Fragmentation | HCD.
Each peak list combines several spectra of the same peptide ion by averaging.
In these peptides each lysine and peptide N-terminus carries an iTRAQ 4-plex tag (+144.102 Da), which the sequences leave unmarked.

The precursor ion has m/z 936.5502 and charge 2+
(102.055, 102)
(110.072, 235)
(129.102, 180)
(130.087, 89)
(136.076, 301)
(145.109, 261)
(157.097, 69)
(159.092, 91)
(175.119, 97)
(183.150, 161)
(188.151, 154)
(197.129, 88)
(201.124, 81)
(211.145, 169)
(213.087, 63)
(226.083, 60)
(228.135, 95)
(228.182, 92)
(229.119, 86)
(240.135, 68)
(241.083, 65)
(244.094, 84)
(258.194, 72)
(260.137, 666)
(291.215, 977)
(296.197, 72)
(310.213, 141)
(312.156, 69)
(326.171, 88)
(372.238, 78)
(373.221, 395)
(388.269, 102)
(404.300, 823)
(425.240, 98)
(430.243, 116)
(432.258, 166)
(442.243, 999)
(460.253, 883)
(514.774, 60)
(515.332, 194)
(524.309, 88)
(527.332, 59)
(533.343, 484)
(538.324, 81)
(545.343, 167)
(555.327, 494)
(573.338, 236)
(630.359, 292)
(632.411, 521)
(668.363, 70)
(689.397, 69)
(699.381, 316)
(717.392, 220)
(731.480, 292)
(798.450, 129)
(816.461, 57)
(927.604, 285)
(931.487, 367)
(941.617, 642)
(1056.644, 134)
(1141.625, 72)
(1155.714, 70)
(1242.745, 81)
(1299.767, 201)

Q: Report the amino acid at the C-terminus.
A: Lysine, symbol K.

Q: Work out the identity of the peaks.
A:
- 291.215: y1
- 404.300: y2
- 533.343: y3
- 632.411: y4
- 731.480: y5
- 941.617: y7
- 1056.644: y8
- 1155.714: y9
- 1242.745: y10
- 1299.767: y11
- 260.137: b1
- 373.221: b2
- 460.253: b3
- 573.338: b4
- 630.359: b5
- 717.392: b6
- 816.461: b7
- 931.487: b8
- 1141.625: b10
- 515.332: y3-H2O
- 442.243: b3-H2O
- 555.327: b4-H2O
- 699.381: b6-H2O
- 798.450: b7-H2O
- 432.258: a3
- 545.343: a4
- 689.397: a6
- 183.150: PI-CO internal
- 201.124: LS internal
- 211.145: PI internal
- 213.087: DP internal
- 229.119: VE internal
- 310.213: PIV internal
- 312.156: VDP internal
- 326.171: DPI internal
- 425.240: VDPI internal
- 538.324: PIVVE internal
- 102.055: imm E
- 145.109: intact tag

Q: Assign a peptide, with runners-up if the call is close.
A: DLSIGSVDPIVVELK, confident

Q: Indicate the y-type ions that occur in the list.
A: y1, y2, y3, y4, y5, y7, y8, y9, y10 and y11.